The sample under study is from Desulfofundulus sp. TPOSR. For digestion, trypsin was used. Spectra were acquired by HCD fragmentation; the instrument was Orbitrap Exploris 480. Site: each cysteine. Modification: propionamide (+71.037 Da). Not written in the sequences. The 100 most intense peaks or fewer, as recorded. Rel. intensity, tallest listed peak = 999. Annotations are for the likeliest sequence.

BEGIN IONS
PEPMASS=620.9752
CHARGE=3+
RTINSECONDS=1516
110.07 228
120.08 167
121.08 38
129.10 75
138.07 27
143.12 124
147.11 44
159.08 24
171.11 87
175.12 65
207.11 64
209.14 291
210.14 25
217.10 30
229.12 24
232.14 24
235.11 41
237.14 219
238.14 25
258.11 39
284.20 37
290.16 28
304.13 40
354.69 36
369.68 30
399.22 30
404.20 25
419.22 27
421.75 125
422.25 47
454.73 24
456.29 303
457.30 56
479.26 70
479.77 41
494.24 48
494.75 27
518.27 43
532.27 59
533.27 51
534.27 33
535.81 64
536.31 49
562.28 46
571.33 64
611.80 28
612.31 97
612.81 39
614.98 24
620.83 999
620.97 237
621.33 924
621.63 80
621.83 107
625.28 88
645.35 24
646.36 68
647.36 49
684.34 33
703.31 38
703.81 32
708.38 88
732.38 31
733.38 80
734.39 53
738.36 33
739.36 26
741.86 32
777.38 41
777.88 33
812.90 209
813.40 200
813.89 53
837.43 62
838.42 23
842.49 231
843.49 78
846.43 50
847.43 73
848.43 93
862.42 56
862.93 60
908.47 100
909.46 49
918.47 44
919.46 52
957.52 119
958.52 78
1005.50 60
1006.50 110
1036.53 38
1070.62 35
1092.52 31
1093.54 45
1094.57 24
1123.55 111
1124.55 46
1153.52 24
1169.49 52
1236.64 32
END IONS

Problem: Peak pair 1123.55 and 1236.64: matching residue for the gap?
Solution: The interval measures 113.09 and matches leucine or isoleucine (L/I), residue mass 113.08.

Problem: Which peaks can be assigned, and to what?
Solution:
110.07 imm. H
143.12 int(VA-CO)
171.11 int(VA)
175.12 y1
209.14 a2
210.14 a2 M+1
237.14 b2
238.14 b2 M+1
258.11 int(AAD)
290.16 b3-H2O
304.13 b6-H2O²⁺
354.69 y6²⁺
369.68 b7²⁺
404.20 b8-H2O²⁺
419.22 y7²⁺
454.73 y8²⁺
456.29 y4
457.30 y4 M+1
494.24 b5
562.28 y10²⁺
571.33 y5
614.98 p-H2O³⁺
620.97 p³⁺
625.28 b6
684.34 y12²⁺
703.31 b13²⁺
703.81 b13²⁺ M+1
708.38 y6
738.36 b7
739.36 b7 M+1
741.86 y13²⁺
777.38 y14²⁺
777.88 y14²⁺ M+1
812.90 y15²⁺
813.40 y15²⁺ M+1
813.89 y15²⁺ M+2
837.43 y7
862.42 y16²⁺
862.93 y16²⁺ M+1
908.47 y8
909.46 y8 M+1
1006.50 b10-H2O
1036.53 y9
1123.55 y10
1124.55 y10 M+1
1153.52 b11
1236.64 y11

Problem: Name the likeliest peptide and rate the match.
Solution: HVAADMLSQAEHDPLAR 0.99

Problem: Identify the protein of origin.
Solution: Histidinol dehydrogenase (hisD, A0A1M6IUS5, Desulfofundulus thermosubterraneus), residues 248 to 264.